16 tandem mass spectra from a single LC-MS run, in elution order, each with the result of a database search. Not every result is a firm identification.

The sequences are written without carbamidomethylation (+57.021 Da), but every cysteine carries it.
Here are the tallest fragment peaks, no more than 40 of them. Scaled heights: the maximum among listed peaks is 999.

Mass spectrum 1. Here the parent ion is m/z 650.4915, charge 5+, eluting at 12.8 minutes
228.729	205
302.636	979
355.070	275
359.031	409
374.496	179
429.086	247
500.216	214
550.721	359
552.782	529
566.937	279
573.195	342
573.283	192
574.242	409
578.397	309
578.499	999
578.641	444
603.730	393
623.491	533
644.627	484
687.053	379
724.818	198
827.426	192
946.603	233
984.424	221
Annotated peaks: none
Best hit: none found

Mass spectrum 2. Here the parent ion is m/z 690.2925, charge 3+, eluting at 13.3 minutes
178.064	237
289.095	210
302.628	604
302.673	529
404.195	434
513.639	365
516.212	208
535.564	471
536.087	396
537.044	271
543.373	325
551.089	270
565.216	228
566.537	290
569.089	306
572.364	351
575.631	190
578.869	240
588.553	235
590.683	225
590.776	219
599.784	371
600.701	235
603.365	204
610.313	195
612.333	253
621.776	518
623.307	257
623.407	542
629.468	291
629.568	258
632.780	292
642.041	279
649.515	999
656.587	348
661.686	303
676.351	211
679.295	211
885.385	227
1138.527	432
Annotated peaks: none
Best hit: unassigned

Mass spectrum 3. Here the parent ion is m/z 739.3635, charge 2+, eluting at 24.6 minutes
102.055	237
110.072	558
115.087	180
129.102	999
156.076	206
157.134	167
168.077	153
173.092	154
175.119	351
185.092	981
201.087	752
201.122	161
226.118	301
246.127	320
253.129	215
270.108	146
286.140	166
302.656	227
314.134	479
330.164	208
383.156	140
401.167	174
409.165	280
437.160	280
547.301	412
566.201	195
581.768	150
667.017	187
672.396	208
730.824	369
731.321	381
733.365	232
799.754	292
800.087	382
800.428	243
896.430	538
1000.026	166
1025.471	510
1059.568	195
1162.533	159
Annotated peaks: none
Best hit: no peptide assigned

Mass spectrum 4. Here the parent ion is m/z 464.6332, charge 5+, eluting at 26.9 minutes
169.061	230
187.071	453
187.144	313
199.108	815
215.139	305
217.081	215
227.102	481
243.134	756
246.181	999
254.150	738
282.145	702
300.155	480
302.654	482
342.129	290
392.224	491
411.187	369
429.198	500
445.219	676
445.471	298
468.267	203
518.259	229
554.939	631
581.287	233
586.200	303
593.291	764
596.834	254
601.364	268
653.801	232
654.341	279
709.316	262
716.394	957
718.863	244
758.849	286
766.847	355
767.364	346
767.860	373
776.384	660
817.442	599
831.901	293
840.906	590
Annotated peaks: none
Best hit: unknown

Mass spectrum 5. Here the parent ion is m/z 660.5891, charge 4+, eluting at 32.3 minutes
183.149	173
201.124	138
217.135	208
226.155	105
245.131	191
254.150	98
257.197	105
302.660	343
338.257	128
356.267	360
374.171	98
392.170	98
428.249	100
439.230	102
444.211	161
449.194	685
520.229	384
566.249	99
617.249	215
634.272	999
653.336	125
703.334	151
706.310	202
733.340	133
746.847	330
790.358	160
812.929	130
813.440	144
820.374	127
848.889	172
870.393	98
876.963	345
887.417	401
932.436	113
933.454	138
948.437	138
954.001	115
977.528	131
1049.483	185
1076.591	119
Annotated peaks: 634.272 -> y6 | 449.194 -> y4 | 887.417 -> y9 | 520.229 -> y5 | 356.267 -> b3 | 876.963 -> b15++ | 617.249 -> y6-NH3 | 217.135 -> int(PF-CO) | 245.131 -> int(PF) | 444.211 -> y9++ | 790.358 -> y8 | 733.340 -> y7 | 812.929 -> b14++ | 338.257 -> b3-H2O | 954.001 -> b17++ | 257.197 -> b2 | 439.230 -> int(PGVNA) | 374.171 -> int(PFE) | 392.170 -> y3 | 254.150 -> int(PGV) | 870.393 -> y9-NH3
Best hit: KKVPFEMTIIHGGWQPGVNAGGCR
Est. probability: 90%

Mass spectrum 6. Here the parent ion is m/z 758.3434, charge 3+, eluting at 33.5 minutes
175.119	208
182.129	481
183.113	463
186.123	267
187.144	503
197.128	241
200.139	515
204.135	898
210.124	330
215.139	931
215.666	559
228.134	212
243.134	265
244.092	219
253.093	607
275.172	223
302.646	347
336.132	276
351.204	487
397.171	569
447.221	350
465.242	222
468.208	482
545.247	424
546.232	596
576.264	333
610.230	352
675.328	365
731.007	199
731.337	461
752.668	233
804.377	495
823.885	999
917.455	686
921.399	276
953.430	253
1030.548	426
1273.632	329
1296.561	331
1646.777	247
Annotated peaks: 823.885 -> y14++ | 204.135 -> y2 | 200.139 -> a2 | 351.204 -> y3 | 610.230 -> b5-NH3 | 210.124 -> b2-H2O | 186.123 -> y2-H2O | 1646.777 -> y14 | 752.668 -> prec-NH3+++ | 465.242 -> y4 | 228.134 -> b2
Best hit: QVM[Oxidation]HDPMAMRPFMGYNFGK
Est. probability: 90%

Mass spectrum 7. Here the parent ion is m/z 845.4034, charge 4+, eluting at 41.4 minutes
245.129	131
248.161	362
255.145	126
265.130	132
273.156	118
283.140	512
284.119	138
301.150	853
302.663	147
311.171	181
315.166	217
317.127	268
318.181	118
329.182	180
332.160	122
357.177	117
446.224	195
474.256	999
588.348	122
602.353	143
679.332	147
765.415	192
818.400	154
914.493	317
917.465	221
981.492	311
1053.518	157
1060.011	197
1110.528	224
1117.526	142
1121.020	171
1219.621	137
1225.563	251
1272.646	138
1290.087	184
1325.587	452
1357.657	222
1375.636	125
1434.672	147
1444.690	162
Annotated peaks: none
Best hit: not identified

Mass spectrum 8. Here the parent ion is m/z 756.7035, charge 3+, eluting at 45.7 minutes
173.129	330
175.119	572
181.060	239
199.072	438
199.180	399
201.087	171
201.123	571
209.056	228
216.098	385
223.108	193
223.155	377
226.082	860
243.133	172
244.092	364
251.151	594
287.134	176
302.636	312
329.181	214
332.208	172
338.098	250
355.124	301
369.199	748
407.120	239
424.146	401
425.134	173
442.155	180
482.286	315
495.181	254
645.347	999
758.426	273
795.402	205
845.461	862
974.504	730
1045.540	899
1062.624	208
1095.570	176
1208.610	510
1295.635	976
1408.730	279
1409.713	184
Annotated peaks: 645.347 -> y5 | 1295.635 -> y11 | 1045.540 -> y9 | 845.461 -> y7 | 226.082 -> b2-H2O | 369.199 -> y3 | 974.504 -> y8 | 175.119 -> y1 | 201.123 -> int(SL) | 1208.610 -> y10 | 216.098 -> a2 | 244.092 -> b2 | 173.129 -> int(SL-CO) | 482.286 -> y4 | 355.124 -> b3-H2O | 1408.730 -> y12 | 758.426 -> y6 | 329.181 -> int(QSL) | 442.155 -> b4-H2O | 287.134 -> int(SAQ) | 201.087 -> int(AE)
Best hit: ENESAQSLISYAESIYIGHR with an M+1 precursor
Est. probability: 90%

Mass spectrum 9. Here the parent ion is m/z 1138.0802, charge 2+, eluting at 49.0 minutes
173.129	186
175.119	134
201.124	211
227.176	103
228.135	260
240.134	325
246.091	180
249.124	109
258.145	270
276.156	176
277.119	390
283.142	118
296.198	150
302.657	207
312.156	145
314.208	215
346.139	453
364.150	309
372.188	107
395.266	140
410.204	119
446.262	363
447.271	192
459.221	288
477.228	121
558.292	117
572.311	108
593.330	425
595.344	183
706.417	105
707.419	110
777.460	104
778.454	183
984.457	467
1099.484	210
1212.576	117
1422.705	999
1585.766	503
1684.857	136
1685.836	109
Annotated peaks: none
Best hit: unassigned

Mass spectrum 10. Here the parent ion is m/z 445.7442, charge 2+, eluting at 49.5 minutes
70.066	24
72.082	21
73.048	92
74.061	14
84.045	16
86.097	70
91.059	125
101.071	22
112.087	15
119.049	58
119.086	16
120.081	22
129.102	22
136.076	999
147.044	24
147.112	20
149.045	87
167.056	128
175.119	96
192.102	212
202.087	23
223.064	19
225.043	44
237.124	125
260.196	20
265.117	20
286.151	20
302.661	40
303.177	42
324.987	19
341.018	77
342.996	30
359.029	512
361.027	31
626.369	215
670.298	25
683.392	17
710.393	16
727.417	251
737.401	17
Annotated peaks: none
Best hit: no confident match

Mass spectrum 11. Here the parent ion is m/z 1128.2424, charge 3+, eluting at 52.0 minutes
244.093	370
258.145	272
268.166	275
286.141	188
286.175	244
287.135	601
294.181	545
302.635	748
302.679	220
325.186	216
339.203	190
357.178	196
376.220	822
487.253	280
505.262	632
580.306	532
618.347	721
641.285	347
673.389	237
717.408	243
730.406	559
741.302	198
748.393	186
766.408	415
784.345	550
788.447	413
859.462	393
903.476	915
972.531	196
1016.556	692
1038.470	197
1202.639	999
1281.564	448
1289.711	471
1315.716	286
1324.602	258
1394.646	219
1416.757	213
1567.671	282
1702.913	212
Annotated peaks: none
Best hit: unidentified

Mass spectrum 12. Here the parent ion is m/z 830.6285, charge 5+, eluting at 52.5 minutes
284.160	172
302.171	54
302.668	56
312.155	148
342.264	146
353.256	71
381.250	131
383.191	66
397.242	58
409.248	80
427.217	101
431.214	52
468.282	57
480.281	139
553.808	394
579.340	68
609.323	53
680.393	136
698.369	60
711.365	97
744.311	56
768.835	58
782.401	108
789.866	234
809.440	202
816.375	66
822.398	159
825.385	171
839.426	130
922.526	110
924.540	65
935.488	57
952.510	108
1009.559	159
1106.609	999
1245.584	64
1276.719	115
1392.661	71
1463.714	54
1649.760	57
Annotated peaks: 1106.609 -> y10 | 553.808 -> y10++ | 789.866 -> b14++ | 809.440 -> y7 | 284.160 -> b3-H2O | 825.385 -> b15++ | 1009.559 -> y9 | 480.281 -> y4 | 680.393 -> y6 | 381.250 -> int(IPVA) | 839.426 -> y16++ | 1276.719 -> y12 | 922.526 -> y8 | 427.217 -> int(ESIP) | 409.248 -> y3 | 1392.661 -> b12 | 816.375 -> b15-H2O++ | 1245.584 -> b11 | 397.242 -> b4-H2O | 468.282 -> int(PVALS) | 1649.760 -> b15 | 1463.714 -> b13 | 302.171 -> b3 | 431.214 -> int(STIE)
Best hit: ISTIEQYAMHAFADALESIPVALSENAGLPSIETVAYVK
Est. probability: 90%

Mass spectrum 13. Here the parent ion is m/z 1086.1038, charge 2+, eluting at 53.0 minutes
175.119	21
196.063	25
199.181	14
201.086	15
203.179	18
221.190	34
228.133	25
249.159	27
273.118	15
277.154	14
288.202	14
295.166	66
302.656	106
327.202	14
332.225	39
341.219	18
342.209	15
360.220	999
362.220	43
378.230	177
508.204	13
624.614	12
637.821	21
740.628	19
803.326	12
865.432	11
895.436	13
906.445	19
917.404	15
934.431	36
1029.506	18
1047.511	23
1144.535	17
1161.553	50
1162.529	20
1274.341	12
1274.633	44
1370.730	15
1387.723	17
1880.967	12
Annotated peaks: none
Best hit: unknown

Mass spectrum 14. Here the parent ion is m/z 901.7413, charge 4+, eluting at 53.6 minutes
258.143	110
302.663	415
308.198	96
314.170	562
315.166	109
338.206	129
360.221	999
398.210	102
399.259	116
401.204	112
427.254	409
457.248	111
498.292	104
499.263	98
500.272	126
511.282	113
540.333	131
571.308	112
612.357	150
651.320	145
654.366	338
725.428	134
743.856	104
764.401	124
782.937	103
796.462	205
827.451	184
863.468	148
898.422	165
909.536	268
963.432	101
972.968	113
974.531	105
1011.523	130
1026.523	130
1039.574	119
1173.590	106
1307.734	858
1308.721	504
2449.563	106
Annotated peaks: none
Best hit: no confident match

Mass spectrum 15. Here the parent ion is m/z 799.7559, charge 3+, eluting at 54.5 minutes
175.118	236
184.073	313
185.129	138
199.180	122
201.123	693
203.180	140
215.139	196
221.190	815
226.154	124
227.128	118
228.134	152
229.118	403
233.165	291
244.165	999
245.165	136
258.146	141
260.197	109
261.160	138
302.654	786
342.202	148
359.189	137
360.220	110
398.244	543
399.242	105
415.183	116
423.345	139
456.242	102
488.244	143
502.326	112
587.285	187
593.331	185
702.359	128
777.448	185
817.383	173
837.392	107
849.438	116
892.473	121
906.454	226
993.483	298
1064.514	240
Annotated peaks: none
Best hit: unidentified
Some peaks fit a peptide that may have been co-isolated: DLINMLFSTALLASGFTLEDPK (3+, m/z 799.42): 229.118 -> b2 | 244.165 -> y2 | 342.202 -> b3 | 456.242 -> b4 | 587.285 -> b5 | 849.438 -> y7 | 906.454 -> y8 | 993.483 -> y9

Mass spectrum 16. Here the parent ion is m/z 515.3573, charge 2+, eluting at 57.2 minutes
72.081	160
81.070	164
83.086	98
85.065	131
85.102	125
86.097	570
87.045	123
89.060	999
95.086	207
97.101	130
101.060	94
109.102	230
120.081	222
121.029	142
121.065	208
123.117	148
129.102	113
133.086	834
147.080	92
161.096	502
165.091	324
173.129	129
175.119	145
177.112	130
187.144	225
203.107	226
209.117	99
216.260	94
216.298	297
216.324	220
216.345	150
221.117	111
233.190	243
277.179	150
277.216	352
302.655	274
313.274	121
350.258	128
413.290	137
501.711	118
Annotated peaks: none
Best hit: unidentified

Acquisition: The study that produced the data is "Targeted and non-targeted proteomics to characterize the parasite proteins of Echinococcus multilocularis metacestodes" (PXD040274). The biological source of the sample is Echinococcus multilocularis. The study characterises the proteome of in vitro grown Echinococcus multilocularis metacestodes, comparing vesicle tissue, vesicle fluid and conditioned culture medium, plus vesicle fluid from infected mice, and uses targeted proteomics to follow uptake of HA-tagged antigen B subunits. Experimental condition: material: metacestode vesicle tissue; method: nanoLC C18, Q Exactive, data-dependent label-free. The protease here was trypsin. MS/MS fragmentation: HCD.